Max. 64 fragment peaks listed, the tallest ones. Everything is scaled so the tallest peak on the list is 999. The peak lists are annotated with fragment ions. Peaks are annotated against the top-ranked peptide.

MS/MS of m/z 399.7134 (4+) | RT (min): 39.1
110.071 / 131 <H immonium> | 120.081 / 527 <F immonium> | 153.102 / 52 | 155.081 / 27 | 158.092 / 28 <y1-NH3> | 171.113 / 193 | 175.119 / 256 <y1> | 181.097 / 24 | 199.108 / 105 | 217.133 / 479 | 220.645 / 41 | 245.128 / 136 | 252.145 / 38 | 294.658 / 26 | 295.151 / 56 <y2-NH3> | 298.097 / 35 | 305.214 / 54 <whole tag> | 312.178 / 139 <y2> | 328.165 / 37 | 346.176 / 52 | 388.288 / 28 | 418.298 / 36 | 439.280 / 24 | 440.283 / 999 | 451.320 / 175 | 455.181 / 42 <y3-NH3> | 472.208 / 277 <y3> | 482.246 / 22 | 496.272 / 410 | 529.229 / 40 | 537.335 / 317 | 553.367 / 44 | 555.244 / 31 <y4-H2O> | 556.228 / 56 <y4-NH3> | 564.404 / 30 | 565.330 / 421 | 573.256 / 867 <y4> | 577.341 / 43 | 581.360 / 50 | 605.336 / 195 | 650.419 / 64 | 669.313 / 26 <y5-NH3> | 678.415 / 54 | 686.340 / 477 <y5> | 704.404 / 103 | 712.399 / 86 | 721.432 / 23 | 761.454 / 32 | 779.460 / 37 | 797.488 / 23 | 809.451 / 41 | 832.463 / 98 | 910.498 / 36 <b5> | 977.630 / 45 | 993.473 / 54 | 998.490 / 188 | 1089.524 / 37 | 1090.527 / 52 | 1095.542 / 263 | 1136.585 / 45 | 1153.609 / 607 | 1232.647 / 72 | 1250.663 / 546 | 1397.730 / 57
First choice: (tmtpro)-TPFPYITC(cam)HR [very strong]
Mods: a TMTpro tag on the N-terminus and carbamidomethylation on C8; Molecular formula: C67[13C]7H111N17[15N]2O18S; Error: -0.4 ppm; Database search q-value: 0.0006; Protein match: Drebrin (Dbn1, Q07266); Position in protein: 346-355; Protein's organism: Rattus norvegicus; Precursor neutral mass: 1594.824 Da

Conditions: The biological source of the sample is Rattus norvegicus. Proteins were cut into peptides with trypsin. The mass spectrometer was Q Exactive HF.